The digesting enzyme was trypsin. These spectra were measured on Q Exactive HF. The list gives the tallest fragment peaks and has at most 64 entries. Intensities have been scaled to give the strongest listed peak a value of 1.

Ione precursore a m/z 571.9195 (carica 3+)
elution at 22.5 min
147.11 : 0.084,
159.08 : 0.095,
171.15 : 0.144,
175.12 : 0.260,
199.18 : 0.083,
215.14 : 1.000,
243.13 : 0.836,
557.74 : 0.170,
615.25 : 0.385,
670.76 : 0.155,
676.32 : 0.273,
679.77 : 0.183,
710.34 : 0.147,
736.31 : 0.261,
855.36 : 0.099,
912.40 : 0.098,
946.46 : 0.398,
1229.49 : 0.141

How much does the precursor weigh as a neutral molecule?
The neutral mass is 1712.737 Da, from (m/z − 1.00728) × 3.

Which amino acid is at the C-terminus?
Residue: lysine (K).

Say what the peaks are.
- y1, 147.11
- y5, 710.34
- y7, 912.40
- y9^2, 557.74
- y10, 1229.49
- y10^2, 615.25
- y11^2, 679.77
- y12^2, 736.31
- b2, 243.13
- y11-H2O^2, 670.76
- a2, 215.14

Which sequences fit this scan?
1) LEIEN(+0.98)SDSDYDREK, probability 0.99

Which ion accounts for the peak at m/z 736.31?
The peak at m/z 736.31 is assigned to y12^2, which represents the last 12 residues (IENSDSDYDREK), charge 2+.